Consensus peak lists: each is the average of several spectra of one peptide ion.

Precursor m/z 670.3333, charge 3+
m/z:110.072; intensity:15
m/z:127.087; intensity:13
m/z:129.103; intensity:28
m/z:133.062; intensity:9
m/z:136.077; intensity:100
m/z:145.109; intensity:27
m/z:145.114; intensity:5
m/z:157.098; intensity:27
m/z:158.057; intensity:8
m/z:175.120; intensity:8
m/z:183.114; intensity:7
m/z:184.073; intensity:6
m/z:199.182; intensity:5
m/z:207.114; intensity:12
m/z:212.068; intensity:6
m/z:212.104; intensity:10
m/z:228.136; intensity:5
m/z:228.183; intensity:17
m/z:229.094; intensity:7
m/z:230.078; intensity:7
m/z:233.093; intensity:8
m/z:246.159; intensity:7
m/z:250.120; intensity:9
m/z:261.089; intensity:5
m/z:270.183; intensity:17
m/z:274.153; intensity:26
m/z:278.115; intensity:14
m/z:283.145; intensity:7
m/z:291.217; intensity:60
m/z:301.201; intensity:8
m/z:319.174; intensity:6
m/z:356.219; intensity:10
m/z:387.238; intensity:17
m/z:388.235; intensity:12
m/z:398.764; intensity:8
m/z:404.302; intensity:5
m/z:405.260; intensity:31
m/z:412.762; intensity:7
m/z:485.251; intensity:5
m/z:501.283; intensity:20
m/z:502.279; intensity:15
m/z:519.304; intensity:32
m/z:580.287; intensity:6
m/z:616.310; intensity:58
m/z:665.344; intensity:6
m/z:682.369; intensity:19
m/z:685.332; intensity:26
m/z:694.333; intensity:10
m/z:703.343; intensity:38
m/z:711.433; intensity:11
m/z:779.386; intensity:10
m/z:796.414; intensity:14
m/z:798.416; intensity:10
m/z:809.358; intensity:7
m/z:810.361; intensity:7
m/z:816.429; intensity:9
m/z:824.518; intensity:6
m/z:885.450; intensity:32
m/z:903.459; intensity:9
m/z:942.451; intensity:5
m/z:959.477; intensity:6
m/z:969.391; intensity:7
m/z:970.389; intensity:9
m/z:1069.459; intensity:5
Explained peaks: 291.217: y1+ +K[+144.1021] | 405.260: y2+ +N | 519.304: y3+ +N | 682.369: y4+ +Y | 796.414: y5+ +N | 959.477: y6+ +Y | 274.153: b1+ +[+144.1021]-E | 387.238: b2+ +I | 501.283: b3+ +N | 616.310: b4+ +D | 703.343: b5+ +S | 816.429: b6+ +L | 903.459: b7+ +S | 388.235: y2-NH3+ | 502.279: y3-NH3+ | 665.344: y4-NH3+ | 779.386: y5-NH3+ | 942.451: y6-NH3+ | 685.332: b5-H2O+ | 798.416: b6-H2O+ | 885.450: b7-H2O+ | 246.159: a1+ | 228.136: internal IN | 229.094: internal NN | 230.078: internal ND | 250.120: internal YN-CO | 278.115: internal YN | 136.077: imm. Y | 145.109: tag ion
Sequences that fit:
- [+144.1021]-EINDSLSFYNYNNK[+144.1021] (confidence 0.99)
Chemical formula: C84[13C]6H133N21[15N]2O29
Backbone bonds with an ion: 13 of 13
Residues the ladder does not order: none

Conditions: Sample organism: Plasmodium falciparum. The fragmentation method was HCD.